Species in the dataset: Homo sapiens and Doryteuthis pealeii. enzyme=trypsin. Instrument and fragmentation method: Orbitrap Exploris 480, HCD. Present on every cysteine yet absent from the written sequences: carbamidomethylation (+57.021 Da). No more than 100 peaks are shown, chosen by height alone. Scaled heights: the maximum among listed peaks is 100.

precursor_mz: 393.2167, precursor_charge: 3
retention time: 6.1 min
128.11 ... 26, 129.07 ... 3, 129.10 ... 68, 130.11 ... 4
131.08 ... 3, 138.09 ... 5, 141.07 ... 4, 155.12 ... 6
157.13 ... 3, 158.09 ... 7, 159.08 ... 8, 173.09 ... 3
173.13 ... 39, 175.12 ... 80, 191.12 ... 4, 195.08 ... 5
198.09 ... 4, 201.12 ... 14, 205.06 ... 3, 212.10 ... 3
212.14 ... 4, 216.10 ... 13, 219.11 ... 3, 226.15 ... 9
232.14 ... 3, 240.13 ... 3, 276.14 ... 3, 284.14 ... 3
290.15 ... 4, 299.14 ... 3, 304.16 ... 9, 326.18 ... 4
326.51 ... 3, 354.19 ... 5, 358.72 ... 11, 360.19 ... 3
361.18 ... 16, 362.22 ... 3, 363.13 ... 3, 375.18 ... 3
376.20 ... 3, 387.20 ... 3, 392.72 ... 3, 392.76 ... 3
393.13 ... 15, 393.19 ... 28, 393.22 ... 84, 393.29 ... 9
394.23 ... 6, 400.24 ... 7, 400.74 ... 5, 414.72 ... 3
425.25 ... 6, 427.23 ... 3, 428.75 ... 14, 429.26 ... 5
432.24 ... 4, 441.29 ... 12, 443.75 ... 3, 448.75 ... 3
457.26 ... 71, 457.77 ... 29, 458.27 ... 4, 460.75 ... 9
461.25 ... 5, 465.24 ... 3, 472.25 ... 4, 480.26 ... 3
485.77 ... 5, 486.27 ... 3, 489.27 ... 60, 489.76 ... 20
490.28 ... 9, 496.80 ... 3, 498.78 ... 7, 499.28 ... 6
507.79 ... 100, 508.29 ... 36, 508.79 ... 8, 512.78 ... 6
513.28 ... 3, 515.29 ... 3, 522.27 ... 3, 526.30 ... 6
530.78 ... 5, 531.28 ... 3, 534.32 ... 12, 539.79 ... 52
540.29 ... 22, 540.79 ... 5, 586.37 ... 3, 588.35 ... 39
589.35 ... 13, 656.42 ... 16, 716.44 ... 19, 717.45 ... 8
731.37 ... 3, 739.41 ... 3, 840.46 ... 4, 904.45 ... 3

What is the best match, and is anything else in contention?
1) VTGGM[Oxidation]KVKADR	firm

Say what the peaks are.
175.12 y(1) | 290.15 y(2) | 361.18 y(3) | 588.35 y(5) | 716.44 y(6) | 358.72 y(6)²⁺ | 432.24 y(7)²⁺ | 460.75 y(8)²⁺ | 326.51 y(9)³⁺ | 539.79 y(10)²⁺ | 360.19 y(10)³⁺ | 201.12 b(2) | 158.09 y(1)-NH3 | 472.25 y(4)-NH3 | 400.24 y(7)-CH4SO²⁺ | 428.75 y(8)-CH4SO²⁺ | 480.26 y(9)-H2O²⁺ | 507.79 y(10)-CH4SO²⁺ | 530.78 y(10)-H2O²⁺ | 240.13 b(3)-H2O | 526.30 b(6)-CH4SO | 173.13 a(2) | 198.09 int(TGG-H2O) | 216.10 int(TGG) | 363.13 int(TGGM[Oxidation]) | 400.74 y(7)-CH4SO²⁺ M+1 | 429.26 y(8)-CH4SO²⁺ M+1 | 461.25 y(8)²⁺ M+1 | 508.29 y(10)-CH4SO²⁺ M+1 | 508.79 y(10)-CH4SO²⁺ M+2 | 531.28 y(10)-H2O²⁺ M+1 | 540.29 y(10)²⁺ M+1 | 540.79 y(10)²⁺ M+2 | 589.35 y(5) M+1 | 717.45 y(6) M+1